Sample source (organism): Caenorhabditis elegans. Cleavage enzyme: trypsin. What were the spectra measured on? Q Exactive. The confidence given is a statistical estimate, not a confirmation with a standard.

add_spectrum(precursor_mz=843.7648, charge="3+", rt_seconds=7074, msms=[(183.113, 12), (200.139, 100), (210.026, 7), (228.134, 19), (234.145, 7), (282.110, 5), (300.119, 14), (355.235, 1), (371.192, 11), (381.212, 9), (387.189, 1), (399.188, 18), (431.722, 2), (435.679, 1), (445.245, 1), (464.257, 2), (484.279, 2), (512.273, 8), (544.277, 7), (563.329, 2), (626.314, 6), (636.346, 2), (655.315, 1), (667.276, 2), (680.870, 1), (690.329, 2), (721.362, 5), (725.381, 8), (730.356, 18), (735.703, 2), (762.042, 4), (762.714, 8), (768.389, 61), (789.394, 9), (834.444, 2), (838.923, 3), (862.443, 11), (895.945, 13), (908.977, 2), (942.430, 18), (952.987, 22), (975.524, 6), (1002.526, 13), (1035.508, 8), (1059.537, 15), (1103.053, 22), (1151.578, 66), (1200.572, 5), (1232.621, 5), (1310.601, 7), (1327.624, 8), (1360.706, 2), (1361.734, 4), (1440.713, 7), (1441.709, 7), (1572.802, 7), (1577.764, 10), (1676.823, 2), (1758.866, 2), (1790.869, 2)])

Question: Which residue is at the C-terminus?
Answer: Lysine, written K.

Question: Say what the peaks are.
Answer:
234.145  y2 +SK
381.212  y3 +F
544.277  y4 +Y
730.356  y5 +W
942.430  y7 +PD
1327.624  y10 +QEK
1440.713  y11 +L
1577.764  y12 +H
789.394  y12^2+
1676.823  y13 +V
838.923  y13^2+
1790.869  y14 +N
895.945  y14^2+
1059.537  y17^2+ +DVI
1103.053  y18^2+ +S
735.703  y18^3+
1151.578  y19^2+ +P
228.134  b2 +NI
626.314  b6
1310.601  y10-17
655.315  y10-18^2+
834.444  b15-17^2+
200.139  a2
282.110  internal PSD-18
300.119  internal PSD
371.192  internal LQE
399.188  internal PSDV
464.257  internal INVH
512.273  internal PSDVI
1441.709  y11 M+1

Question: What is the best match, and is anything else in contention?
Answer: NIPSDVINVHLQEKPDWYFSK
Reliability: high, 99%